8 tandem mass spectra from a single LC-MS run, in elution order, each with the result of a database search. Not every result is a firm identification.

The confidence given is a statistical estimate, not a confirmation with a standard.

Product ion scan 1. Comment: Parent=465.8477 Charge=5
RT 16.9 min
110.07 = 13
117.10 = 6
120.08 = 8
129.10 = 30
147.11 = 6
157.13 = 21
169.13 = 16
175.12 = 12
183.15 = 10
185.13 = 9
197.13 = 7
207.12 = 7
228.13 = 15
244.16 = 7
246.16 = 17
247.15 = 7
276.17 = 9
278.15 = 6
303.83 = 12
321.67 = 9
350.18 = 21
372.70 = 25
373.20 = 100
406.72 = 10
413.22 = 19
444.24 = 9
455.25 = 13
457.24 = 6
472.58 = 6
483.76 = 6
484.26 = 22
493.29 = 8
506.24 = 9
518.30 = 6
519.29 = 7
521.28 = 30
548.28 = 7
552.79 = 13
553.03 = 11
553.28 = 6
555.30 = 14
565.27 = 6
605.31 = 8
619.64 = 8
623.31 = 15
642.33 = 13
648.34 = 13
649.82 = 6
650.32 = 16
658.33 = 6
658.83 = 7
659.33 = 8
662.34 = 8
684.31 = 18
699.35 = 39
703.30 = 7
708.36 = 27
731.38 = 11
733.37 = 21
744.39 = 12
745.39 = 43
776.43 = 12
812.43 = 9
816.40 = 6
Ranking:
- VQLKGVCQHHDLGPLGSAAHTR with an M+1 precursor - 0.99
Chemical formula: C99H162N34O29S
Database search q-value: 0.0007
Neutral mass: 2324.202 Da (M+1 peak)
Residues whose order the peaks leave open: V1-Q2, L3-D11
What each peak is:
| m/z | ion |
|---|---|
| 699.35 | y(7) |
| 708.36 | b(13)++ |
| 484.26 | y(4) |
| 350.18 | y(7)++ |
| 413.22 | y(3) |
| 623.31 | b(11)++ |
| 228.13 | b(2) |
| 555.30 | y(5) |
| 642.33 | y(6) |
| 110.07 | Imm-H |
| 455.25 | y(9)++ |
| 303.83 | y(9)+++ |
| 175.12 | y(1) |
| 406.72 | y(8)++ |
| 812.43 | y(8) |
| 276.17 | y(2) |
| 321.67 | y(6)++ |
| 207.12 | y(3)++ |
| 278.15 | y(5)++ |
| 483.76 | y(10)++ |
| 472.58 | b(13)+++ |

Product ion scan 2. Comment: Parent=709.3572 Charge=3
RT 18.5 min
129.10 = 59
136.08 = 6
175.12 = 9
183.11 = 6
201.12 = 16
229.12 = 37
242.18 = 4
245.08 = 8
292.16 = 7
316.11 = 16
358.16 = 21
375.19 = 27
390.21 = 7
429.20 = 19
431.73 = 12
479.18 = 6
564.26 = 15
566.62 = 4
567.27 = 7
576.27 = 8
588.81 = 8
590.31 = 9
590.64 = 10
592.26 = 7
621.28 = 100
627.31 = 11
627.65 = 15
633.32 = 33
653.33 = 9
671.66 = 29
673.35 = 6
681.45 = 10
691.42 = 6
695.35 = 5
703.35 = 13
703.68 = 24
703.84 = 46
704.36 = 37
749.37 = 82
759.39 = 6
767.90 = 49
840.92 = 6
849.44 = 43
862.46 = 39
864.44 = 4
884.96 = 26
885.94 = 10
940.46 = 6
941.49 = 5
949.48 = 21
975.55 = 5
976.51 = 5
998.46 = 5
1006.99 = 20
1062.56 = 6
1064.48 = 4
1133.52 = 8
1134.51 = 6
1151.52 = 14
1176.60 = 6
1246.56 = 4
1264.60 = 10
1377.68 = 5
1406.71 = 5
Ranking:
- LDEAYKTENSLIKGC(pam)QSR - 0.90
Chemical formula: C89H148N26O32S
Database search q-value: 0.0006
Neutral mass: 2125.050 Da
Residues whose order the peaks leave open: Q16-S17
What each peak is:
| m/z | ion |
|---|---|
| 621.28 | y(5) |
| 749.37 | y(6) |
| 767.90 | y(13)++ |
| 849.44 | y(14)++ |
| 862.46 | y(7) |
| 229.12 | b(2) |
| 633.32 | y(16)+++ |
| 671.66 | y(17)+++ |
| 375.19 | y(6)++ |
| 884.96 | y(15)++ |
| 703.68 | precursor-NH3+++ |
| 949.48 | y(16)++ |
| 358.16 | b(3) |
| 1006.99 | y(17)++ |
| 429.20 | b(4) |
| 201.12 | a(2) |
| 316.11 | int DEA |
| 564.26 | y(4) |
| 1151.52 | b(10) |
| 703.35 | precursor-H2O+++ |
| 431.73 | y(7)++ |
| 590.64 | y(15)+++ isotope |
| 1264.60 | b(11) |
| 175.12 | y(1) |
| 653.33 | y(11)++ |
| 590.31 | y(15)+++ |
| 245.08 | int DE |
| 1133.52 | b(10)-H2O |
| 576.27 | b(10)++ |
| 588.81 | y(10)++ |
| 567.27 | b(10)-H2O++ |
| 390.21 | y(3) |
| 592.26 | b(5) |
| 292.16 | int YK |
| 136.08 | Imm-Y |
| 1134.51 | b(10)-NH3 |
| 759.39 | y(13)-NH3++ |
| 1062.56 | y(9) |
| 1176.60 | y(10) |
| 479.18 | int DEAY |
| 840.92 | y(14)-NH3++ |
| 940.46 | y(16)-H2O++ |
| 1406.71 | y(12) |
| 1377.68 | b(12) |
| 975.55 | y(8) |
| 695.35 | y(12)-NH3++ |
| 998.46 | y(17)-NH3++ |
| 242.18 | int IK |
| 1064.48 | b(9) |

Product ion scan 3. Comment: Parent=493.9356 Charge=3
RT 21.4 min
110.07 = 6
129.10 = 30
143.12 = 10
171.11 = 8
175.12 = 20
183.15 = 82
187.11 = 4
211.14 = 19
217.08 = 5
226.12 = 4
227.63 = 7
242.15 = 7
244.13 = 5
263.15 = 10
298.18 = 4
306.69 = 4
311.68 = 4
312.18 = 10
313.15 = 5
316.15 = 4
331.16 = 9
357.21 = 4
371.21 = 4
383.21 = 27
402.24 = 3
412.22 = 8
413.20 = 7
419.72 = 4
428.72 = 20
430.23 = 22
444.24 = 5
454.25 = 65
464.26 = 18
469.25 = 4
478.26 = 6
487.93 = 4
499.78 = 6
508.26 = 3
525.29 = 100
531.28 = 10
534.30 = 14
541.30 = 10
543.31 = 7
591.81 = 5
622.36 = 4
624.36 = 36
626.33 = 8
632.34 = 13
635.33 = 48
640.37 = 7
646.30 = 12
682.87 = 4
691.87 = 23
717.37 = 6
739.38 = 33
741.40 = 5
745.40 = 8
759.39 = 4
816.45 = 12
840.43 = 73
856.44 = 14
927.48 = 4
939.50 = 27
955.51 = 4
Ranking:
- PISDKVTDVAAAHR - 0.99
Chemical formula: C63H106N20O21
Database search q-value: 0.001
Neutral mass: 1478.785 Da
Residues whose order the peaks leave open: none
What each peak is:
| m/z | ion |
|---|---|
| 525.29 | y(5) |
| 183.15 | a(2) |
| 840.43 | y(8) |
| 454.25 | y(4) |
| 635.33 | y(12)++ |
| 624.36 | y(6) |
| 739.38 | y(7) |
| 939.50 | y(9) |
| 383.21 | y(3) |
| 691.87 | y(13)++ |
| 430.23 | int SDKV |
| 175.12 | y(1) |
| 428.72 | b(8)++ |
| 211.14 | b(2) |
| 856.44 | b(8) |
| 534.30 | y(10)++ |
| 143.12 | int VA-CO |
| 312.18 | y(2) |
| 541.30 | b(5) |
| 263.15 | y(5)++ |
| 331.16 | int SDK |
| 626.33 | y(12)-H2O++ |
| 171.11 | int VA |
| 413.20 | b(4) |
| 640.37 | b(6) |
| 242.15 | int VAA |
| 227.63 | y(4)++ |
| 478.26 | b(9)++ |
| 110.07 | Imm-H |
| 244.13 | int DK |
| 591.81 | y(11)++ |
| 444.24 | int ISDK |
| 217.08 | int TD |
| 419.72 | b(8)-H2O++ |
| 622.36 | b(6)-H2O |
| 955.51 | b(9) |
| 298.18 | b(3) |
| 371.21 | b(7)++ |
| 682.87 | y(13)-H2O++ |
| 316.15 | int ISD |
| 469.25 | b(9)-H2O++ |
| 311.68 | b(6)-H2O++ |
| 487.93 | precursor-H2O+++ |
| 508.26 | y(5)-NH3 |

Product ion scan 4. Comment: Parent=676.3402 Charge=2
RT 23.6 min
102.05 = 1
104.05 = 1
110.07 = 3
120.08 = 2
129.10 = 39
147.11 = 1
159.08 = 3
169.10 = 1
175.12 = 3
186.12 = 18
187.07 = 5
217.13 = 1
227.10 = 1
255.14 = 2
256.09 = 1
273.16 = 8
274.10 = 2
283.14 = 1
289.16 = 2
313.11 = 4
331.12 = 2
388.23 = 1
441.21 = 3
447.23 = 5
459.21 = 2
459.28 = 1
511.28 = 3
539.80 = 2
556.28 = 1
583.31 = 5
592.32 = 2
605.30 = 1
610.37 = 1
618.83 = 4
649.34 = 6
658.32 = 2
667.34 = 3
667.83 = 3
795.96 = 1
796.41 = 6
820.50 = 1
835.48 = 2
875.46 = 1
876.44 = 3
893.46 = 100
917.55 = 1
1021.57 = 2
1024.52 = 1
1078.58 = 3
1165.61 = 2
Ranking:
- DASGKPFGGFVGGR - 0.99
Chemical formula: C60H90N18O18
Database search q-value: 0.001
Neutral mass: 1350.666 Da
Residues whose order the peaks leave open: G9-F10
What each peak is:
| m/z | ion |
|---|---|
| 893.46 | y(9) |
| 186.12 | int GK |
| 273.16 | int SGK |
| 649.34 | y(7) |
| 796.41 | y(8) |
| 187.07 | b(2) |
| 583.31 | y(12)++ |
| 447.23 | y(9)++ |
| 313.11 | b(4)-H2O |
| 618.83 | y(13)++ |
| 511.28 | y(10)++ |
| 667.83 | precursor-NH3++ |
| 876.44 | y(9)-NH3 |
| 441.21 | b(5)-H2O |
| 159.08 | a(2) |
| 175.12 | y(1) |
| 667.34 | precursor-H2O++ |
| 1078.58 | y(11) |
| 274.10 | b(3) |
| 539.80 | y(11)++ |
| 459.21 | b(5) |
| 120.08 | Imm-F |
| 1021.57 | y(10) |
| 331.12 | b(4) |
| 1165.61 | y(12) |
| 255.14 | int SGK-H2O |
| 289.16 | y(3) |
| 592.32 | y(6) |
| 556.28 | b(6) |
| 256.09 | b(3)-H2O |
| 388.23 | y(4) |

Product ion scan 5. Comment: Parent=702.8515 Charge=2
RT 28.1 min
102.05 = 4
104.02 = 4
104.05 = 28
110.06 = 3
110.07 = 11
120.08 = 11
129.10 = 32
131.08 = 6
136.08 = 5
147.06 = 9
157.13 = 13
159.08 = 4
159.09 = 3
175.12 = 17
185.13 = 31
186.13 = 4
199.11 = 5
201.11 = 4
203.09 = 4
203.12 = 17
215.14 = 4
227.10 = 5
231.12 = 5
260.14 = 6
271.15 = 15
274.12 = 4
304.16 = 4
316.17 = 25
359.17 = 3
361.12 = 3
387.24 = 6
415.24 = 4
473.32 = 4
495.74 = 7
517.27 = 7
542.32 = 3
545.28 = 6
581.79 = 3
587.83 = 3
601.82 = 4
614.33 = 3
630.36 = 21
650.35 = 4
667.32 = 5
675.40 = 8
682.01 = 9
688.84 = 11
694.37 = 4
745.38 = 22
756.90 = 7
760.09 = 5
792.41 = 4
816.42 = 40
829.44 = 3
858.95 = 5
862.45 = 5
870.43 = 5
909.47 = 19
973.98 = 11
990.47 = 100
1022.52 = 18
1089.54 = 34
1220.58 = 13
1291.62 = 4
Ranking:
- LAMVC(pam)ADLNVER - 0.90
Chemical formula: C58H101N17O19S2
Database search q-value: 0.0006
Neutral mass: 1403.688 Da
Residues whose order the peaks leave open: N9-V10
What each peak is:
| m/z | ion |
|---|---|
| 990.47 | y(8) |
| 816.42 | y(7) |
| 1089.54 | y(9) |
| 185.13 | b(2) |
| 104.05 | Imm-M |
| 316.17 | b(3) |
| 745.38 | y(6) |
| 630.36 | y(5) |
| 203.12 | int MV-CO |
| 175.12 | y(1) |
| 157.13 | a(2) |
| 1220.58 | y(10) |
| 495.74 | y(8)++ |
| 517.27 | y(4) |
| 545.28 | y(9)++ |
| 387.24 | a(4) |
| 231.12 | int MV |
| 304.16 | y(2) |
| 1291.62 | y(11) |
| 102.05 | Imm-E |
| 274.12 | int VC(pam) |
| 203.09 | int AM |
| 415.24 | b(4) |
| 361.12 | int C(pam)AD |

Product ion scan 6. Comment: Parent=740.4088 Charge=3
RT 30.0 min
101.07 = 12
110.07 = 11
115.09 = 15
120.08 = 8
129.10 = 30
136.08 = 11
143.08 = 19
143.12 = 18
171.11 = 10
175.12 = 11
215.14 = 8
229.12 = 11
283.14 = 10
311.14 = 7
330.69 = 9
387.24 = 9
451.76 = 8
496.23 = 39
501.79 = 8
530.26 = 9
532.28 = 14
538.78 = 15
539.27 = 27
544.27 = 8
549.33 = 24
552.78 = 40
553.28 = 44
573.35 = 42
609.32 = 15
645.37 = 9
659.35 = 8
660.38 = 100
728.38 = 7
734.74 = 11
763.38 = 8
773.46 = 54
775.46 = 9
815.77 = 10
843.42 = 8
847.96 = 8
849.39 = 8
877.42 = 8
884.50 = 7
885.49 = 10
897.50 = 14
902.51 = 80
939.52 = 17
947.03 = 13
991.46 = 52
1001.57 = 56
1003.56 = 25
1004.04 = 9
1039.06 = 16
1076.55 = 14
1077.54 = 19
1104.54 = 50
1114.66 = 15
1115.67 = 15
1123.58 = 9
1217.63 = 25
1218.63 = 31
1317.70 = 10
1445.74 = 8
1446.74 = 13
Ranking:
- AAAQTDRYNILVEISGVNRK with an M+1 precursor - 0.90
Chemical formula: C95H160N30O31
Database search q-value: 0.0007
Neutral mass: 2218.205 Da (M+1 peak)
Residues whose order the peaks leave open: A3-Y8, G16-K20
What each peak is:
| m/z | ion |
|---|---|
| 660.38 | y(6) |
| 902.51 | y(8) |
| 1001.57 | y(9) |
| 773.46 | y(7) |
| 991.46 | b(9) |
| 1104.54 | b(10) |
| 553.28 | b(10)++ isotope |
| 573.35 | y(5) |
| 552.78 | b(10)++ |
| 496.23 | b(9)++ |
| 1218.63 | b(11) isotope |
| 129.10 | y(1)-H2O |
| 1217.63 | b(11) |
| 143.08 | b(2) |
| 115.09 | a(2) |
| 1115.67 | y(10) isotope |
| 609.32 | b(11)++ |
| 1114.66 | y(10) |
| 1076.55 | a(10) |
| 1446.74 | b(13) isotope |
| 101.07 | Imm-Q |
| 136.08 | Imm-Y |
| 229.12 | int VE |
| 885.49 | y(8)-H2O isotope |
| 330.69 | y(6)++ |
| 387.24 | y(7)++ |
| 877.42 | b(8) |
| 1445.74 | b(13) |
| 544.27 | b(10)-NH3++ |
| 451.76 | y(8)++ |
| 884.50 | y(8)-H2O |

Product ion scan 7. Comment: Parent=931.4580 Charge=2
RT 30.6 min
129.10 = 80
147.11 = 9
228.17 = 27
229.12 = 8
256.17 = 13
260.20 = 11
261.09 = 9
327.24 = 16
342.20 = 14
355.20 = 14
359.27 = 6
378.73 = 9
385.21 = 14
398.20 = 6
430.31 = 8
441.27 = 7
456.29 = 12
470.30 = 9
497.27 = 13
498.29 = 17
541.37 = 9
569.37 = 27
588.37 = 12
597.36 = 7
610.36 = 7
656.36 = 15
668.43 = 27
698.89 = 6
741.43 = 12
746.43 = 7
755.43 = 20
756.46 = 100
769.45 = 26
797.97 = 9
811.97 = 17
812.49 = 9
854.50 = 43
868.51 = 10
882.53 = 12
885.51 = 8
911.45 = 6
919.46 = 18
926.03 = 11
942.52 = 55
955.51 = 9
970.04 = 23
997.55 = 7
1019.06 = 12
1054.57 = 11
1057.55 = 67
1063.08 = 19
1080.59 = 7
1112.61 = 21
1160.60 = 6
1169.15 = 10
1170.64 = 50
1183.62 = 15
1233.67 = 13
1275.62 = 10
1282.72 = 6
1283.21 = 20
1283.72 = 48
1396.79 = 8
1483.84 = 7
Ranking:
- MEINVDIQPDC(pam)TATLK - 0.35
- something else - 0.65
Neutral mass: 1860.901 Da
What each peak is:
| m/z | ion |
|---|---|
| 129.10 | y(1)-H2O |
| 919.46 | y(8) |
| 260.20 | y(2) |
| 1275.62 | y(11) |
| 147.11 | y(1) |
| 261.09 | b(2) |
| 1160.60 | y(10) |

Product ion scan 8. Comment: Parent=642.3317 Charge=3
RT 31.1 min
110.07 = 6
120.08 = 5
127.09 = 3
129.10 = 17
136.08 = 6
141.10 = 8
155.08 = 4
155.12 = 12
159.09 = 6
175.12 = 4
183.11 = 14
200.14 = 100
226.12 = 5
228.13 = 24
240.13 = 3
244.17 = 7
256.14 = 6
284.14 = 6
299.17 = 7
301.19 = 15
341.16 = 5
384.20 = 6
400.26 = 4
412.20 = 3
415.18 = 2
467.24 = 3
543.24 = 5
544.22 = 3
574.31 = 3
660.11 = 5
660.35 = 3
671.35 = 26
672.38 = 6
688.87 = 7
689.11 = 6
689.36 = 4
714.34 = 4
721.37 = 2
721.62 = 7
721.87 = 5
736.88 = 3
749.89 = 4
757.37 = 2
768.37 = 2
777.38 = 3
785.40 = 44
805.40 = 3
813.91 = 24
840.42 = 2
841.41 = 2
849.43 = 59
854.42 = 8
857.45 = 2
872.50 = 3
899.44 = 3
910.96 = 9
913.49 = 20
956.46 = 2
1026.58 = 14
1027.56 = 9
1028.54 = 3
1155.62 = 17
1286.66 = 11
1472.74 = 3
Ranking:
- NIAGPWMELKNPC(pam)VGPK - 0.75
- something else - 0.25
Neutral mass: 1923.973 Da
What each peak is:
| m/z | ion |
|---|---|
| 200.14 | a(2) |
| 849.43 | y(15)++ |
| 785.40 | y(7) |
| 671.35 | y(6) |
| 228.13 | b(2) |
| 813.91 | y(14)++ |
| 913.49 | y(8) |
| 1155.62 | y(10) |
| 129.10 | y(1)-H2O |
| 301.19 | y(3) |
| 1026.58 | y(9) |
| 1286.66 | y(11) |
| 299.17 | b(3) |
| 244.17 | y(2) |
| 159.09 | Imm-W |
| 284.14 | int PW |
| 256.14 | int PW-CO |
| 341.16 | int GPW |
| 226.12 | int AGP |
| 400.26 | y(4) |
| 155.08 | int GP |
| 736.88 | y(12)++ |
| 127.09 | int GP-CO |
| 412.20 | int AGPW |
| 1472.74 | y(12) |
| 544.22 | int PWME |
| 805.40 | y(14)-NH3++ |
| 840.42 | y(15)-H2O++ |
| 841.41 | b(15)++ |
| 768.37 | y(7)-NH3 |
| 415.18 | int PWM |

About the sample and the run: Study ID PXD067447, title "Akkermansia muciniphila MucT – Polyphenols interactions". The sample material stems from Akkermansia muciniphila ATCC BAA-835. Protease: trypsin. Fragmentation was carried out by HCD, with Orbitrap Exploris 480 as the instrument.